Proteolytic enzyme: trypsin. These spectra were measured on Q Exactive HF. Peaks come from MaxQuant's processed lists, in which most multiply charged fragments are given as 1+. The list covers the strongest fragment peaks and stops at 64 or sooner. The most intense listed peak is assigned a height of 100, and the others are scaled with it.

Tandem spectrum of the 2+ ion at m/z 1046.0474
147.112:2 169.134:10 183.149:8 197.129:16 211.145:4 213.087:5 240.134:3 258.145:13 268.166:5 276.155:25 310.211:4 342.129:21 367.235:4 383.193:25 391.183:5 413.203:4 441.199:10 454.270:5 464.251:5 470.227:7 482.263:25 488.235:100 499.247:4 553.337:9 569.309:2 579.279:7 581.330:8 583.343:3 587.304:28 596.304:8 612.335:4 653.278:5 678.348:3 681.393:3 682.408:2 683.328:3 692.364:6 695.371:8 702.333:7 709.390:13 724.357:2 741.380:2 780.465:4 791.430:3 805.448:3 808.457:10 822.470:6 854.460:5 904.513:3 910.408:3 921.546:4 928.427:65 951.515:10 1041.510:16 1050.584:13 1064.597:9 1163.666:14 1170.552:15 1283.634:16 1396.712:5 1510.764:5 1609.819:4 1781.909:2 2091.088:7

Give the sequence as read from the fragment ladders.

The neutral mass is 2090.080 Da for the 2+ precursor at m/z 1046.0474.

y ladder from the C-terminus, baseline water + proton = 19.018:
y1 147.112: +128.094 = K
y2 276.155: +129.043 = E
y3 391.183: +115.028 = D
y4 488.235: +97.052 = P
y5 587.304: +99.069 = V
y6 702.333: +115.029 = D
y8 928.427: +226.094 = a mass that would fit E + P
y9 1041.510: +113.083 = L/I
y10 1170.552: +129.042 = E
y11 1283.634: +113.082 = L/I
y12 1396.712: +113.078 = L/I
y13 1510.764: +114.052 = N
y14 1609.819: +99.055 = V
Interval from the last y ion to the full peptide (MH+): 481.27 = a gap, not read here

Beginning at a proton (1.007), read the b ions from the N-terminus:
b2 197.129: +196.122 = a mass that would fit P + V
b3 310.211: +113.082 = L/I
b4 367.235: +57.024 = G
b5 482.263: +115.028 = D
b6 581.330: +99.067 = V
b7 695.371: +114.041 = N
b8 808.457: +113.086 = L/I
b9 921.546: +113.089 = L/I
b10 1050.584: +129.038 = E
b11 1163.666: +113.082 = L/I

Result: <196.122>LGDVNLLEL<226.094>DVPDEK, incomplete where a mass is shown. Each L may be isoleucine.

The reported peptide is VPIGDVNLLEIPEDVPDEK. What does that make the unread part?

VP weighs 196.121, for the gap of 196.122.
PE weighs 226.095, for the gap of 226.094.
Whole peptide: calculated 2090.078 Da, measured 2090.080.

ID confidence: 99%
Annotation: 488.24 (y4) | 928.43 (y8) | 587.30 (y5) | 383.19 (int(PIGD)) | 482.26 (b5) | 276.16 (y2) | 342.13 (int(PED)) | 1283.63 (y11) | 197.13 (b2) | 1041.51 (y9) | 1170.55 (y10) | 1163.67 (b11) | 1050.58 (b10) | 258.15 (y2-H2O) | 169.13 (a2) | 808.46 (b8) | 441.20 (int(PEDV)) | 553.34 (a6) | 695.37 (b7) | 183.15 (int(PI-CO)) | 596.30 (int(PIGDVN)) | 581.33 (b6) | 470.23 (y4-H2O) | 2091.09 (p) | 702.33 (y6) | 653.28 (int(PEDVPD)) | 1396.71 (y12) | 1510.76 (y13) | 213.09 (int(PD)) | 391.18 (y3) | 464.25 (b5-H2O) | 268.17 (int(PIG)) | 310.21 (b3) | 211.15 (int(PI)) | 367.24 (b4) | 1609.82 (y14) | 921.55 (b9) | 780.47 (a8) | 791.43 (b8-NH3) | 678.35 (b7-NH3) | 910.41 (y8-H2O) | 904.51 (b9-NH3) | 147.11 (y1)